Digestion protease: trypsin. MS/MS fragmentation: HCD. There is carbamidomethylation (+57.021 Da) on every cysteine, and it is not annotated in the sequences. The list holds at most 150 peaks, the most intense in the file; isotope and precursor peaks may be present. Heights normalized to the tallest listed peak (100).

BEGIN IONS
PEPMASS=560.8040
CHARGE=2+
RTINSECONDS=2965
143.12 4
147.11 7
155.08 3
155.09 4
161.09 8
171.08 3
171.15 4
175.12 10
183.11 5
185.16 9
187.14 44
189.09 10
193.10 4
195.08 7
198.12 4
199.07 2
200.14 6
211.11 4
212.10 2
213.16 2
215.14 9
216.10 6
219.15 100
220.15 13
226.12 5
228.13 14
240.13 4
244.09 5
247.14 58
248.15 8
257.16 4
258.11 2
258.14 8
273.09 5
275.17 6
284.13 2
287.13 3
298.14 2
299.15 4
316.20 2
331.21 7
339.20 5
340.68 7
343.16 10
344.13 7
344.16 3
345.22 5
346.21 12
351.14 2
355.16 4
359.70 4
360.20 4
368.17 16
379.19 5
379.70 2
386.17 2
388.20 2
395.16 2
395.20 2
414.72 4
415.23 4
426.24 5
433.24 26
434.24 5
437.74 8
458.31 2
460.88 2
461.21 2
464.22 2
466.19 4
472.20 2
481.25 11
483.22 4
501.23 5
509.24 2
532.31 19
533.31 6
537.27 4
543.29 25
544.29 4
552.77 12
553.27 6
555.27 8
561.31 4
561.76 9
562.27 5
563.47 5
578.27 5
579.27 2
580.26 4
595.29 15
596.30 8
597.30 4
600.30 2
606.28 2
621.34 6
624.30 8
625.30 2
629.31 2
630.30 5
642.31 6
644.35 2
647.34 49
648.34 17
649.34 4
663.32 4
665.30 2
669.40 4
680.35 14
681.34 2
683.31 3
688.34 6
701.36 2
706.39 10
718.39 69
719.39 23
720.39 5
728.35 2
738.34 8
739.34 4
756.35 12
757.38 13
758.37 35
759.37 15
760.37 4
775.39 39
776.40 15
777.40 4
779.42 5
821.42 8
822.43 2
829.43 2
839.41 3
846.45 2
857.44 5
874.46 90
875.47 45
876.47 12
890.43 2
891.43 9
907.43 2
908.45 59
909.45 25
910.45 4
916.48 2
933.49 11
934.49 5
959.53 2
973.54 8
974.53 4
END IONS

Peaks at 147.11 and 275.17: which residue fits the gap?
The gap equals 128.06 and corresponds to glutamine (Q), which has a residue mass of 128.06.

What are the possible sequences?
FVVQN(+0.98)VSAQK
Posterior probability: 99%

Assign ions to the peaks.
a2 = 219.15, y8 = 874.46, b2 = 247.14, y6 = 647.34, y8 M+1 = 875.47, b7 = 775.39, b7-NH3 = 758.37, y4 = 433.24, y5 = 532.31, y6 M+1 = 648.34, b7-NH3 M+1 = 759.37, b7 M+1 = 776.40, VQ internal = 228.13, a2 M+1 = 220.15, b3 = 346.21, y8 M+2 = 876.47, VQN(+0.98) internal = 343.16, b2 M+1 = 248.15, y2-NH3 = 258.14, y9 = 973.54, y8++ = 437.74, y1 = 147.11, QN(+0.98)-CO internal = 216.10, y5 M+1 = 533.31, y2 = 275.17, VQ-CO internal = 200.14, y4 M+1 = 434.24, y8-NH3 = 857.44, y6-NH3 = 630.30, y7-H2O++ = 379.19, QN(+0.98) internal = 244.09, y6 M+2 = 649.34, y2-H2O = 257.16, b7 M+2 = 777.40, SAQ internal = 287.13, VQN(+0.98) internal M+1 = 344.16, y7++ = 388.20, y7-H2O++ M+1 = 379.70

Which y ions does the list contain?
y1, y2, y4, y5, y6, y7, y8 and y9.

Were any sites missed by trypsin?
None present.

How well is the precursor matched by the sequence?
The calculated m/z equals 560.8035; accordingly, the error equals +0.9 ppm.

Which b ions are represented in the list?
b2, b3 and b7.